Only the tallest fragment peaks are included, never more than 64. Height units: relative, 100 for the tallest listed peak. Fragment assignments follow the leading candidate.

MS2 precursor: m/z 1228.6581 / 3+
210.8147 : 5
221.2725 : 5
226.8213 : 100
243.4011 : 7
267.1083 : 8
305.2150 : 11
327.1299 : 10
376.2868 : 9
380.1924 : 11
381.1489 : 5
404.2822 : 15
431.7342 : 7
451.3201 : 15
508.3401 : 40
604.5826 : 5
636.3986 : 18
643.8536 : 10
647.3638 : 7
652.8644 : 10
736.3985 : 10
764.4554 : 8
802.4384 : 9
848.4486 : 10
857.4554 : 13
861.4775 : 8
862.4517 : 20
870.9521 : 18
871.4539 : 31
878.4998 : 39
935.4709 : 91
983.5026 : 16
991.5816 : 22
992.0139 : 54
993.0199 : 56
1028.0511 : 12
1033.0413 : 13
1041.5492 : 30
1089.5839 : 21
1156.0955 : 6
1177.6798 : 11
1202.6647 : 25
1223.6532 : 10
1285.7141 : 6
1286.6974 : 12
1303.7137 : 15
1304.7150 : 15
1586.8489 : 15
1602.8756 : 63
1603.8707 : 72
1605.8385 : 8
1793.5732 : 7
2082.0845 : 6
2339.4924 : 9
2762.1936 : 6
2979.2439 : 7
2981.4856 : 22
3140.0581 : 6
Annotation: y1 (451.32) | y2 (508.34) | y3 (636.40) | y4 (764.46) | y5 (878.50) | y6 (991.58) | y8 (1177.68) | y13 (1602.88) | b1 (404.28) | b3 (647.36) | b5 (862.45) | b7 (1089.58) | b8 (1202.66) | b9 (1303.71) | b12++ (870.95) | b13++ (935.47) | b14++ (992.01) | b15 (2082.08) | b15++ (1041.55) | y5-NH3 (861.48) | b9-H2O (1285.71) | b9-NH3 (1286.70) | b14-NH3++ (983.50) | b15-NH3++ (1033.04) | a1 (376.29) | internal-HE (267.11) | internal-PGGD (327.13) | internal-HEL (380.19) | internal-NHE (381.15) | cleaved tag (305.22) | b12++ M+1 (871.45) | b9 M+1 (1304.72) | y13 M+1 (1603.87)
Best match: [TMTpro]-VENNTLNLTWNHELVPGGDVSVINQQGK[TMTpro] (99%)
PTMs: a TMTpro tag on the N-terminus and a TMTpro tag on K28
Chemical formula: C149[13C]14H261N41[15N]4O51
Mass error: -1.1 ppm
Intensity explained: 68%
Cleavages seen: 17 of 27
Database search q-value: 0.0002
Protein match: Uncharacterized protein (Bd0498, Q6MQH0)
Protein's organism: Bdellovibrio bacteriovorus
Observed mass: 3682.952 Da

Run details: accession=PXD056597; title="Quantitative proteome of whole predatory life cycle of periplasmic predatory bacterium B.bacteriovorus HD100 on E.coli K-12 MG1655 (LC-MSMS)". Biological source: Bdellovibrio bacteriovorus HD100. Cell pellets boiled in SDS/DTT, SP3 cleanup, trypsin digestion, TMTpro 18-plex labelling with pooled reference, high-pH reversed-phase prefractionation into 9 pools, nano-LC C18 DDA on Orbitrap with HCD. The sample: strain: HD100 and K-12 MG1655; material: cell pellet; genotype: wild type; medium: Ca/HEPES buffer. Proteins were subjected to digestion with trypsin. The experiment used Orbitrap Fusion Lumos as its mass spectrometer.